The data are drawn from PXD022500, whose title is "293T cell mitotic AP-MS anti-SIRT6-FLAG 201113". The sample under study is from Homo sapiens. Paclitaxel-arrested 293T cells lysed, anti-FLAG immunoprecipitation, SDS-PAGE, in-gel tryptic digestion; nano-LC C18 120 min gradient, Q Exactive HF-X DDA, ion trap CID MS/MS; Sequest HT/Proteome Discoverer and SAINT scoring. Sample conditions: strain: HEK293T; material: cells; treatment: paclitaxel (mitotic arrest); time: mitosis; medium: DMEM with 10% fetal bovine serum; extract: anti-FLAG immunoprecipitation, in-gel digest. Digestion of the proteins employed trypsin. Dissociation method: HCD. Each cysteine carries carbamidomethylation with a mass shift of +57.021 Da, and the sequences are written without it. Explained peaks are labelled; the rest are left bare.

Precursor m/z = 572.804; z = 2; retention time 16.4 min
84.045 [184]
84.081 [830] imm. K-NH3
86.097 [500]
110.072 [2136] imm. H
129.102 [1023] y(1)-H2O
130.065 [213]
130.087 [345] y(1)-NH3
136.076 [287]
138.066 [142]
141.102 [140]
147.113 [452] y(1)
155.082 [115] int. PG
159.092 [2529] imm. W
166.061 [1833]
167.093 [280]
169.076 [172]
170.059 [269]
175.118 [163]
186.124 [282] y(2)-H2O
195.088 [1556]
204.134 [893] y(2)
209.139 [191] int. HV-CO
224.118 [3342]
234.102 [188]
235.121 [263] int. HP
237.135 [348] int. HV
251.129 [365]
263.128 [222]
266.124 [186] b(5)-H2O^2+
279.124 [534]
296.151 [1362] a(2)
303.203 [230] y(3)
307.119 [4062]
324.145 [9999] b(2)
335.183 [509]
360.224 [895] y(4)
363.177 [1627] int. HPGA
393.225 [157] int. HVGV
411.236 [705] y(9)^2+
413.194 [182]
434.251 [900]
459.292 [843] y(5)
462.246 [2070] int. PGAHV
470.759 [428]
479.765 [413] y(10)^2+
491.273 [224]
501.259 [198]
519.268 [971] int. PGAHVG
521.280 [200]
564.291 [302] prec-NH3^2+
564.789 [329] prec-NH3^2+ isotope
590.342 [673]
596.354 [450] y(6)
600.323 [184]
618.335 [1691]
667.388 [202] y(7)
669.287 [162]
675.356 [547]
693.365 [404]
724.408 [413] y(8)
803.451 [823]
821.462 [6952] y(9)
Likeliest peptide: WHPGAHVGVGK
Assignment confidence: 99%
PTMs: none
Elemental formula: C53H77N17O12
Calculated monoisotopic mass: 1143.5938 Da
Intensity explained: 63%
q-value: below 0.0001
Taxon: Homo sapiens
Observed mass: 1143.593 Da